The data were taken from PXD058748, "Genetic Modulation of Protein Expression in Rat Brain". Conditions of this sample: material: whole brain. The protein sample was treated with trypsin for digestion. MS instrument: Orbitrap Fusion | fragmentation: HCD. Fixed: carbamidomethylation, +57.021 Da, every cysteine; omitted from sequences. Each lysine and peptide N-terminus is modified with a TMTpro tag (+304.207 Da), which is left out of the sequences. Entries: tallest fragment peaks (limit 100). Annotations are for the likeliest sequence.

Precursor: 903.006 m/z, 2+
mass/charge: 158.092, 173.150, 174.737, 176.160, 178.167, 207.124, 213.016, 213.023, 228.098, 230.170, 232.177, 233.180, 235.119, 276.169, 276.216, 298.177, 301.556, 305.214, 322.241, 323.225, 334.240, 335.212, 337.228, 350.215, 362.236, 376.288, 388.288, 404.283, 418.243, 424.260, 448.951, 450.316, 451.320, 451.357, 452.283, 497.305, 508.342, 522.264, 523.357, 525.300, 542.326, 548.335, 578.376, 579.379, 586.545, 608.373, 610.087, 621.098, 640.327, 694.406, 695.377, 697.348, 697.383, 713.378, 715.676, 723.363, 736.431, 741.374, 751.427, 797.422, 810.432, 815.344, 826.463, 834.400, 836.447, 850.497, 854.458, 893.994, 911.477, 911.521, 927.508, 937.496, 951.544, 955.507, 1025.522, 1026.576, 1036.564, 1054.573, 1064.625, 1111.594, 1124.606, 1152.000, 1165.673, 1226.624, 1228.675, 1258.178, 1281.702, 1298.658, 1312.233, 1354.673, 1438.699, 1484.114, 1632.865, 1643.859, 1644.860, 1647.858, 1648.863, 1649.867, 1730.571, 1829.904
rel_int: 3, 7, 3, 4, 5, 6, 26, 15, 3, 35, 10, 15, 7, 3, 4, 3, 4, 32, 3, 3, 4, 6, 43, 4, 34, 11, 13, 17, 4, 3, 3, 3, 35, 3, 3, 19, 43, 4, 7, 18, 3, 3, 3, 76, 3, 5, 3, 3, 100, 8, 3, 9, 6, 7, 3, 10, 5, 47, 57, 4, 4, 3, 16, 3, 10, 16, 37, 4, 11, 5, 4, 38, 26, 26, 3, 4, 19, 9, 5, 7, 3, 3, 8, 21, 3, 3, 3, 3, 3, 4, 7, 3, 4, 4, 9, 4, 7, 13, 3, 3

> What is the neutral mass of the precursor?
Take the m/z, subtract 1.00728, multiply what remains by 2, and you get 1803.997 Da.

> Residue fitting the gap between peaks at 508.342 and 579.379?
Delta = 71.037; match: alanine (A) (residue mass 71.037).

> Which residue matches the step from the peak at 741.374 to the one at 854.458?
gap=113.084; residue=leucine or isoleucine (L/I); residue mass=113.084

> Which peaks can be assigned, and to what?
{"451.320": "y1", "508.342": "y2", "579.379": "y3", "694.406": "y4", "751.427": "y5", "850.497": "y6", "951.544": "y7", "1064.625": "y8", "1165.673": "y9", "362.236": "b1", "525.300": "b2", "640.327": "b3", "741.374": "b4", "854.458": "b5", "955.507": "b6", "1054.573": "b7", "1111.594": "b8", "1226.624": "b9", "1354.673": "b11", "713.378": "y11-18^2", "723.363": "b4-18", "836.447": "b5-18", "937.496": "b6-18", "1036.564": "b7-18", "334.240": "a1", "497.305": "a2", "826.463": "a5", "927.508": "a6", "1026.576": "a7", "893.994": "precursor-18^2", "305.214": "whole tag"}

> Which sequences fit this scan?
GYDTLTVGDAGK
Certainty: probable
Next best: nothing close

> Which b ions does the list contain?
b1, b2, b3, b4, b5, b6, b7, b8, b9 and b11.

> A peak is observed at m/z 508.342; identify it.
That peak, m/z 508.342, is y2: the last 2 residues (GK), charge 1+.